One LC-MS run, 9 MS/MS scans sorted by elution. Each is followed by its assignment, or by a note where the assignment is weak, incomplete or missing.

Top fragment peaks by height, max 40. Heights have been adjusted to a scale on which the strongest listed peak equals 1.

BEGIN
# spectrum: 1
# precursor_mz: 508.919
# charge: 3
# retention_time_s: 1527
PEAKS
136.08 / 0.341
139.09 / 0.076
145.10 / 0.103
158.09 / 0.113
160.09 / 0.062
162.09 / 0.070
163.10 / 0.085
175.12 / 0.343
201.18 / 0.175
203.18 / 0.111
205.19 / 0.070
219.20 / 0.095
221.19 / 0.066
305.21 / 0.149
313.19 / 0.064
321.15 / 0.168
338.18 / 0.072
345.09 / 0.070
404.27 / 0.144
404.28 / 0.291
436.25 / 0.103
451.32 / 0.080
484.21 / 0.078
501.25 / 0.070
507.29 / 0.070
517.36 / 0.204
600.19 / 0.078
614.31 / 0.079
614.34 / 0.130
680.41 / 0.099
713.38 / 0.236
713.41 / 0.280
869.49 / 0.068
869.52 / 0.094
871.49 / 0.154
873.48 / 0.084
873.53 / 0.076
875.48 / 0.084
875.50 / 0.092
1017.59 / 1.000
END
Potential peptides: unidentified
Measured neutral mass: 1523.735 Da

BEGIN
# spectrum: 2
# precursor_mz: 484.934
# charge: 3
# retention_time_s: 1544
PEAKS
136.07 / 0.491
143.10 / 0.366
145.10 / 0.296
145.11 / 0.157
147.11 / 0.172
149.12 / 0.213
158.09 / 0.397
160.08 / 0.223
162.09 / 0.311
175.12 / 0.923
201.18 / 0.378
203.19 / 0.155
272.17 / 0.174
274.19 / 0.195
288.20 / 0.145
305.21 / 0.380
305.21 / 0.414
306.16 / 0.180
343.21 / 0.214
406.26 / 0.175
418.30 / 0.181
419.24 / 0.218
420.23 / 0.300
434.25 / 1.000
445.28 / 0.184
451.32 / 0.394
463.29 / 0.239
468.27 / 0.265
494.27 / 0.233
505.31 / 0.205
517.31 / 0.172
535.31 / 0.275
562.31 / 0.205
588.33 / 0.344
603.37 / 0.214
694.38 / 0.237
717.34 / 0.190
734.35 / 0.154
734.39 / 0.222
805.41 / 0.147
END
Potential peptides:
  [iTRAQ8plex]-EATLNNSLMR (confidence 0.30)
Measured neutral mass: 1451.780 Da
Fragment ions: 434.25 -> b1; 175.12 -> y1; 158.09 -> y1-NH3; 305.21 -> whole tag; 588.33 -> b3-H2O; 419.24 -> y3; 717.34 -> y6-NH3; 306.16 -> y2; 406.26 -> a1; 734.35 -> y6

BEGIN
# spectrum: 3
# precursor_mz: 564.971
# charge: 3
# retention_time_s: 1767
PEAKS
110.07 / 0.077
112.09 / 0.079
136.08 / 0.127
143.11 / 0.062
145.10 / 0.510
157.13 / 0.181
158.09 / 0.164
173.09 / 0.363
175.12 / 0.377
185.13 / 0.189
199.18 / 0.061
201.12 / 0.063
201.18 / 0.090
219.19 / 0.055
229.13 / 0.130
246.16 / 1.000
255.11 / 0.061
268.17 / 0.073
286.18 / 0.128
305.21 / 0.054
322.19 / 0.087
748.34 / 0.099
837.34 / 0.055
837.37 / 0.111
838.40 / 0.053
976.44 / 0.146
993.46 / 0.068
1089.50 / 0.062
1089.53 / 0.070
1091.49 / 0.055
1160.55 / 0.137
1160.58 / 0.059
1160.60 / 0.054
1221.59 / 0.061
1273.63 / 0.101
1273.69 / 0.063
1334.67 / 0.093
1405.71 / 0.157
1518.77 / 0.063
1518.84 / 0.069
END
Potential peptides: unknown
Measured neutral mass: 1691.891 Da

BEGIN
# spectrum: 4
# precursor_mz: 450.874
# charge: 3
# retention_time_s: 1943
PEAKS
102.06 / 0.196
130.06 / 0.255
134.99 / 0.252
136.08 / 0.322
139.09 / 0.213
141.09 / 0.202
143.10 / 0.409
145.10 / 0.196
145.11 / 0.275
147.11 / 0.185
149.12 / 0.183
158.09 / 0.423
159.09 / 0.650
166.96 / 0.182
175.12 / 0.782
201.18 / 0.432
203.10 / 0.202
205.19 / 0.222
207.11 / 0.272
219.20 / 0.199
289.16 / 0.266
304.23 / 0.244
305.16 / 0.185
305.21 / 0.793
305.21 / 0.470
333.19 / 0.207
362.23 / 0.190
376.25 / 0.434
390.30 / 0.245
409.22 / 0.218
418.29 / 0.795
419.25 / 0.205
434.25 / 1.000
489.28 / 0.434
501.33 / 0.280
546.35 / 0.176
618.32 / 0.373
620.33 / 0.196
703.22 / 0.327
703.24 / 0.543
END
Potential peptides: unassigned
Measured neutral mass: 1349.600 Da

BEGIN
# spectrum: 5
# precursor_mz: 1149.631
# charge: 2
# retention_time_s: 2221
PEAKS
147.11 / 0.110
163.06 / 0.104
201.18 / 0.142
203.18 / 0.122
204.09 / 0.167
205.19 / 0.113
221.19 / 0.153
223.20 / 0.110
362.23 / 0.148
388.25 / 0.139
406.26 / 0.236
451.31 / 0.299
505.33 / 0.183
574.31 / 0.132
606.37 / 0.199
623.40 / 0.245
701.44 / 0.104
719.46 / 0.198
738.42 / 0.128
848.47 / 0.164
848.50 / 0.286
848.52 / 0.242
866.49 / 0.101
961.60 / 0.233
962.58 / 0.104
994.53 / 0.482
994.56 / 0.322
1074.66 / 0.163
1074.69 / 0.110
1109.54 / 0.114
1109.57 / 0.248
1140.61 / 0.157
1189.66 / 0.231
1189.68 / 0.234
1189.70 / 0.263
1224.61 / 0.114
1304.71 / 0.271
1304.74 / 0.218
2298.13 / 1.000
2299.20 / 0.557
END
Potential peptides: unknown
Measured neutral mass: 2297.247 Da

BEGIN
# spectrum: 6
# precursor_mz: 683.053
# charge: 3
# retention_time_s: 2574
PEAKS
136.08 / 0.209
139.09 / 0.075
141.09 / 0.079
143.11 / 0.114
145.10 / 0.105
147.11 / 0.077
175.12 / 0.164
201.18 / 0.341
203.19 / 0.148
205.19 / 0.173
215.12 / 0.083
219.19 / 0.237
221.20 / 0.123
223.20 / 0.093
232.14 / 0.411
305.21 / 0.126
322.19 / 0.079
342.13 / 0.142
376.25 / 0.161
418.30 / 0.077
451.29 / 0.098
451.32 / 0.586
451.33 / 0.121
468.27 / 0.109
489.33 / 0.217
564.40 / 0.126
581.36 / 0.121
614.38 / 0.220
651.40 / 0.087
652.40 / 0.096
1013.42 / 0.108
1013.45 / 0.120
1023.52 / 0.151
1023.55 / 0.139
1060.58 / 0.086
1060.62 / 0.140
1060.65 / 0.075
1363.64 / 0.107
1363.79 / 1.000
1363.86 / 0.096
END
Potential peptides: unassigned
Measured neutral mass: 2046.137 Da

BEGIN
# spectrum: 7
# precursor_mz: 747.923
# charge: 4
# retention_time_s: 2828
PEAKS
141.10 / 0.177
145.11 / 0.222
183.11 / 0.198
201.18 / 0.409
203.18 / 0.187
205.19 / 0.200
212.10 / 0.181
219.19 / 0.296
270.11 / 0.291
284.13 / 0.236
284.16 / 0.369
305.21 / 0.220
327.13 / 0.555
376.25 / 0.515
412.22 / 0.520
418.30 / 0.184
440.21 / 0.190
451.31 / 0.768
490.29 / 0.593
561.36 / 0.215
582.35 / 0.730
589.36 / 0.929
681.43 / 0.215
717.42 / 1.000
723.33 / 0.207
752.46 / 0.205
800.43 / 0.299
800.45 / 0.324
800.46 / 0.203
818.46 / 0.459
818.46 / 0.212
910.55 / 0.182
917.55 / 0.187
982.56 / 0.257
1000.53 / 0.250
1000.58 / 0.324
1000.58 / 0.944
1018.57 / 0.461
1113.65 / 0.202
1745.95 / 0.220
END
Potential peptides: no reliable match
Measured neutral mass: 2987.663 Da

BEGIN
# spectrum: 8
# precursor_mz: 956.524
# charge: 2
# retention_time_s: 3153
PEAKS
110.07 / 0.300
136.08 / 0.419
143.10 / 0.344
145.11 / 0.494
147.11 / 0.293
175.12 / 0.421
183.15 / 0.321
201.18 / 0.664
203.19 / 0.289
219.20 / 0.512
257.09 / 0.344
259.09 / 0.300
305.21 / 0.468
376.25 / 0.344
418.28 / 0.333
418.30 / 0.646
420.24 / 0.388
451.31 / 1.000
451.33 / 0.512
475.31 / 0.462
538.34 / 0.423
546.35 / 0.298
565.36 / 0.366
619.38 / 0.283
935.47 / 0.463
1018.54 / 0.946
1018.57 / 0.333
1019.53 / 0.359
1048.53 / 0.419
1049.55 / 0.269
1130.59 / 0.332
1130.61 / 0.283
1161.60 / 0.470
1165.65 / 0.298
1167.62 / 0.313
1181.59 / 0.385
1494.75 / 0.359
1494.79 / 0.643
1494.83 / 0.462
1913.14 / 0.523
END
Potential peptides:
  [iTRAQ8plex]-IFWLLSGSNSQVTR (confidence 0.75)
Measured neutral mass: 1911.033 Da
Fragment ions: 418.30 -> b1; 1494.79 -> y13; 1161.60 -> y11; 305.21 -> whole tag; 935.47 -> y9; 175.12 -> y1; 1048.53 -> y10; 565.36 -> b2

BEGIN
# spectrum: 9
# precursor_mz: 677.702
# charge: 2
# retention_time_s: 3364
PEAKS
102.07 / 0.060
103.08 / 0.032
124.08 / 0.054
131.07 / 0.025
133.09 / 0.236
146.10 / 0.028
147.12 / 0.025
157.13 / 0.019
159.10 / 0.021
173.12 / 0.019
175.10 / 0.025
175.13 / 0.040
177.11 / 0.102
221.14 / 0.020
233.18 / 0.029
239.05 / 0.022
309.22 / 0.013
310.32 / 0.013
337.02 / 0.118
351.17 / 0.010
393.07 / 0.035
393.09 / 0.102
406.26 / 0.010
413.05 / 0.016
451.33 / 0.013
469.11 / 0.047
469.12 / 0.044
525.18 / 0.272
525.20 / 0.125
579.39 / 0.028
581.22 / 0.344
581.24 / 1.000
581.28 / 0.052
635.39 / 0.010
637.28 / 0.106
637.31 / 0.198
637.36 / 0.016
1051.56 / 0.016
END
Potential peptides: unidentified
Measured neutral mass: 1353.389 Da

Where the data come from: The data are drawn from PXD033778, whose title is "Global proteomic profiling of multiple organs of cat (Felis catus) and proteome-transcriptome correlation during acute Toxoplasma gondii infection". Biological source: Felis catus. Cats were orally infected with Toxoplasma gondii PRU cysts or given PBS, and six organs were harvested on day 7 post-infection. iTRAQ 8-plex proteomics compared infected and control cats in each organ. Sample details: time: 7 days post-infection. Peptides were produced with trypsin as the protease. Tandem mass spectra were obtained on TripleTOF 5600.